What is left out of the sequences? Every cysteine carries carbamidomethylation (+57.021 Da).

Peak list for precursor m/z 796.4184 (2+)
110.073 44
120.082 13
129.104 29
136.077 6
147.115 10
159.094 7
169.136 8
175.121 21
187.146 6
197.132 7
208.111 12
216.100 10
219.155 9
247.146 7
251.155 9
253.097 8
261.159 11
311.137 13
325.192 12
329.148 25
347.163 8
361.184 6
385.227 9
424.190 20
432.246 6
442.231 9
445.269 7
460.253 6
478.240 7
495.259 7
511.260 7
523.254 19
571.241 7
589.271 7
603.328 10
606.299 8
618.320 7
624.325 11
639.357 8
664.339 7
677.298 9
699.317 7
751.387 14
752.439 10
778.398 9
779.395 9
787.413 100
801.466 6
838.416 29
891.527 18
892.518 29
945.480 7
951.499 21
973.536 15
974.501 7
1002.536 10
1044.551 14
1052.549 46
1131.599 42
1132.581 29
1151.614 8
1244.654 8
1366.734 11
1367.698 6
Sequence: QPTNVTLSSGFVADR, near certain
Molecular formula: C68H110N20O24
Precursor error: +13.9 ppm
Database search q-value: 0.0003
Protein match: Ribonucleases P/MRP protein subunit POP1 (POP1, Q99575)
Protein positions: 16-30
Observed mass: 1590.822 Da
Cleavage: one end was not made by the enzyme
Assignments:
787.413,precursor-H2O²⁺
1052.549,y10
1132.581,b11
838.416,y8
175.121,y1
951.499,y9
424.190,b4-NH3
523.254,b5-NH3
751.387,y7
120.082,F immonium
208.111,b2-H2O
624.325,y12-H2O²⁺
1366.734,y13
216.100,internal TN
1151.614,y11
247.146,internal FV
664.339,y6
460.253,y4
361.184,y3

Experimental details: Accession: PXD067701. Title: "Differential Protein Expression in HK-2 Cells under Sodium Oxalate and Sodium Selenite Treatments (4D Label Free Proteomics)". Species sampled: Homo sapiens. Recorded for this sample: strain: HK-2; material: cells; treatment: sodium oxalate. The proteins had been digested by trypsin. Acquisition details: instrument Q Exactive, fragmentation HCD.